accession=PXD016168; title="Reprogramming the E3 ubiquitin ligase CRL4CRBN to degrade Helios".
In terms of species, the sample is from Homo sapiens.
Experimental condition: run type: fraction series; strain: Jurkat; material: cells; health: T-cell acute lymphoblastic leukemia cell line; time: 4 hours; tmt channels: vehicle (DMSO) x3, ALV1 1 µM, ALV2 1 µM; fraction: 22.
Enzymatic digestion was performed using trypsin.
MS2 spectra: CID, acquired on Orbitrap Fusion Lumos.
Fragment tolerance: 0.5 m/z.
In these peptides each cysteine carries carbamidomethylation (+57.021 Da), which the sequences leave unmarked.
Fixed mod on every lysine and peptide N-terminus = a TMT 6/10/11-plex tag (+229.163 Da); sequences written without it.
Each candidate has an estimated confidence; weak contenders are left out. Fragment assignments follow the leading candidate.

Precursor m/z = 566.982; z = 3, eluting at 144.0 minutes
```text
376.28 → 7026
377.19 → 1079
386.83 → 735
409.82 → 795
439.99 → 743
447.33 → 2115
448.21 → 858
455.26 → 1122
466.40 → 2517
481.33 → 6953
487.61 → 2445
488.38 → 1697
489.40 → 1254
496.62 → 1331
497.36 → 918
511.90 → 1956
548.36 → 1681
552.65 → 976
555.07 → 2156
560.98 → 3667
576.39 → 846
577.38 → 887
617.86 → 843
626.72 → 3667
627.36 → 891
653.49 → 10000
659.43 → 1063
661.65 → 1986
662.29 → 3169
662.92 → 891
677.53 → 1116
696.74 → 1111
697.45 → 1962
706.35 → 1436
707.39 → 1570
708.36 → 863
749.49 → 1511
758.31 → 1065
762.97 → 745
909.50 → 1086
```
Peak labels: 376.28 (y1), 447.33 (y2), 548.36 (y3), 677.53 (y4), 749.49 (b5), 909.50 (b6), 455.26 (b6++), 511.90 (b7++), 576.39 (b8++), 662.29 (b10++), 659.43 (y4-H2O), 386.83 (y5-H2O++), 653.49 (b10-H2O++), 626.72 (b9++ or y9++), 377.19 (y1 iso1)
Peptide: AFMAVCIETAK
Reliability: near certain, 99%
Could also be: nothing close
Elemental formula: C70[13C]8H129N15[15N]2O20S2
Calculated monoisotopic mass: 1697.9250 Da
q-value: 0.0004
Taxon: Homo sapiens
Precursor neutral mass: 1697.924 Da
Stretches of unproven order: A1-V5